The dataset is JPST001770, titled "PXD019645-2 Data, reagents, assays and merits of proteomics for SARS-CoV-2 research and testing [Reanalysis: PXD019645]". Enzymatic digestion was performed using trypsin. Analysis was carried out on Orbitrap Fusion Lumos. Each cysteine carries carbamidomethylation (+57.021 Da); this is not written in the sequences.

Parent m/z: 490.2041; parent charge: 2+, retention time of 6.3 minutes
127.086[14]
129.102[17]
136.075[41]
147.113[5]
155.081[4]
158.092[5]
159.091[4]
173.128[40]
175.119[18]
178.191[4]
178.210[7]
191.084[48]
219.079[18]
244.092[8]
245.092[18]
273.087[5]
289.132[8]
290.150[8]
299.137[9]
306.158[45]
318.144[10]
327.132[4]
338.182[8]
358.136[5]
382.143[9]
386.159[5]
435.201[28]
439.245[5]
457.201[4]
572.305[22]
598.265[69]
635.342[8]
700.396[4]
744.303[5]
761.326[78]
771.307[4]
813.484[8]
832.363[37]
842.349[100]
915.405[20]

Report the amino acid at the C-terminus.
R = arginine.

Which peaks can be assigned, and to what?
y1 at 175.119, y2 at 306.158, y3 at 435.201, y4 at 598.265, y5 at 761.326, y6 at 832.363, b2 at 219.079, b3 at 382.143, y1-17 at 158.092, y2-17 at 289.132, y5-17 at 744.303, b2-64 at 155.081, b3-64 at 318.144, a2 at 191.084, internal YY-28 at 299.137, internal YY at 327.132, Imm-Y at 136.075

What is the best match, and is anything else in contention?
M(+15.99)AYYEMR, 99%

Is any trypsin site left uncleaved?
Zero.

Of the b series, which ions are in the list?
b2 and b3.

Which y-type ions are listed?
y1, y2, y3, y4, y5 and y6.

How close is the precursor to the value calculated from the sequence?
We calculate m/z 490.2042, so the error is -0.3 ppm.